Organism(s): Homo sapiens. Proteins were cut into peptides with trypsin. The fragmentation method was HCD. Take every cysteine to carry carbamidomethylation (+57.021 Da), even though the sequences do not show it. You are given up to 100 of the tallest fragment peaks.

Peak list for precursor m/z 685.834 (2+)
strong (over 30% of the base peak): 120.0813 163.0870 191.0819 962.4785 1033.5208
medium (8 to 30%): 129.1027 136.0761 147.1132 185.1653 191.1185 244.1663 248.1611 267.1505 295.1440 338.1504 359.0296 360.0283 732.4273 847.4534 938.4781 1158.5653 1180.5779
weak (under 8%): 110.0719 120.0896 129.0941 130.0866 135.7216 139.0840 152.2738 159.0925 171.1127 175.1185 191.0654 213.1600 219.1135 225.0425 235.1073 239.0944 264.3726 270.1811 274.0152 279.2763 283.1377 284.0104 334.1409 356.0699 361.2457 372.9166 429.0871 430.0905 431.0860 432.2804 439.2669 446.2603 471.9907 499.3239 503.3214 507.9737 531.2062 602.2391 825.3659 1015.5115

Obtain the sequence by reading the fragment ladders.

For the precursor at m/z 685.834 in charge state 2+, the neutral mass is 1369.653 Da.

y ladder (C-terminus first), start = water + proton (19.018):
y1 147.1132: +128.0954 = K
y2 248.1611: +101.0479 = T
y3 361.2457: +113.0846 = L/I
y4 432.2804: +71.0347 = A
y5 503.3214: +71.0410 = A
y7 732.4273: +229.1059 = possibly Q + T
y8 847.4534: +115.0261 = D
y9 962.4785: +115.0251 = D
y10 1033.5208: +71.0423 = A
y11 1180.5779: +147.0571 = F
Delta (MH+ - last y): 190.08 = F with the terminal +43.01

From a start of one proton (1.007), the b ions read from the N-terminal end:
b1 191.0819: +190.0746 = F with the terminal +43.01
b2 338.1504: +147.0685 = F

What the steps support is (+43.01)-FFADD(229.1059 Da)AALTK; they leave the rest open. Mass does not tell L from I, so L stands for either.

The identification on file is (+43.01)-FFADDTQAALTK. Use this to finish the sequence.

Gap 229.1059 -> TQ (229.106)
Its calculated mass is 1369.651 Da, and the precursor gives 1369.653.

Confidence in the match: 99%
Ions assigned:
120.0813,Imm-F
191.0819,b1+
163.0870,a1+
1033.5208,y10+
962.4785,y9+
338.1504,b2+
1180.5779,y11+
248.1611,y2+
147.1132,y1+
847.4534,y8+
129.1027,y1-H2O+
191.1185,int. FA-CO
732.4273,y7+
361.2457,y3+
219.1135,int. FA
432.2804,y4+
1015.5115,y10-H2O+
503.3214,y5+
334.1409,int. FAD
130.0866,y1-NH3+